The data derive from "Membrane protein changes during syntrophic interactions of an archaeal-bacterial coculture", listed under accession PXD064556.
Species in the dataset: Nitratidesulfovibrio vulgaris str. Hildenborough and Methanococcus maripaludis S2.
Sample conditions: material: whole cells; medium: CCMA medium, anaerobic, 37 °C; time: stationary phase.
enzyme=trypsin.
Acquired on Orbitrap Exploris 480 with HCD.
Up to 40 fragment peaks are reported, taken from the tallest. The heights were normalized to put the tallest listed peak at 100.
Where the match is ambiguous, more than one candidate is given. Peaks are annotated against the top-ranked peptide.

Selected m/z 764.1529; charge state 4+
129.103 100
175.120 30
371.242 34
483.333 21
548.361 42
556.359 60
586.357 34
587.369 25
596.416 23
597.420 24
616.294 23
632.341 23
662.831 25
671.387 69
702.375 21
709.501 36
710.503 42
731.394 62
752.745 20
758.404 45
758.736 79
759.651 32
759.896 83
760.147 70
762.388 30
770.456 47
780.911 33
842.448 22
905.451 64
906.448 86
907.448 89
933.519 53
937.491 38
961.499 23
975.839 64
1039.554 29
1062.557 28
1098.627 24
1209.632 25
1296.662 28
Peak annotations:
759.896,precursor-NH3++++
760.147,precursor-NH3++++ iso1
671.387,y6
975.839,y26+++
556.359,y5
933.519,y8
770.456,y7
937.491,y25+++
371.242,y3
759.651,precursor-H2O++++
175.120,y1
1296.662,y11
1062.557,y9
1209.632,y10
616.294,b6
Rank 1: KDGTVDIFRPDGKTQVSFEYVDGKPVR
Estimated probability: 99%
Alternative assignments: none found
PTMs: none
Elemental formula: C136H213N37O43
Calculated mass: 3052.5618 Da
Precursor error: +6.8 ppm
Backbone bonds with an ion: 12 of 26
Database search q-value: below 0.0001
Taxon: Nitratidesulfovibrio vulgaris
Measured neutral mass: 3052.582 Da
Residues whose order the peaks leave open: G3-D6, I7-V16, G23-K24, P25-V26
Probable second peptide in the scan: KAAVILISDGEANVGM(+15.99)DPVTAAK [z=3] - b5 483.333, y6 586.357, b6 596.416, b7 709.501